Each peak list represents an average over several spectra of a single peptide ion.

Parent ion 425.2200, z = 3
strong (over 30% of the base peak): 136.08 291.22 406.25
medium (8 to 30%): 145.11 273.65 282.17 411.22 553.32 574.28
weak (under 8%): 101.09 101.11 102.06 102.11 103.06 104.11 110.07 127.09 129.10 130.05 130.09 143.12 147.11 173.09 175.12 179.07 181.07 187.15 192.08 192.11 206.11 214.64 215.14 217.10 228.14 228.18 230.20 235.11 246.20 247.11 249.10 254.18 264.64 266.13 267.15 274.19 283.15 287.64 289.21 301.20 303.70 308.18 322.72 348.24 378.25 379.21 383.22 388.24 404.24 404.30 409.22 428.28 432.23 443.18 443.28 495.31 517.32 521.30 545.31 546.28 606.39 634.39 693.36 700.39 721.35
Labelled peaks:
y(1)	291.22
y(2)	406.25
y(3)	553.32
y(4)	700.39
y(5)^2+	432.23
b(1)	282.17
b(2)	411.22
b(2)^2+	206.11
b(3)	574.28
b(3)^2+	287.64
b(4)	721.35
y(1)-NH3	274.19
y(2)-H2O	388.24
a(1)	254.18
a(2)	383.22
a(3)	546.28
a(4)	693.36
immonium E	102.06
immonium H	110.07
immonium Y	136.08
whole tag	145.11
Proposed sequence: [iTRAQ4plex]-HEYFFDK[iTRAQ4plex] [99%]
Modifications: an iTRAQ 4-plex tag on the N-terminus and an iTRAQ 4-plex tag on K7
Bond coverage: 6 of 6

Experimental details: The sample is from Plasmodium falciparum. Fragmentation used: HCD.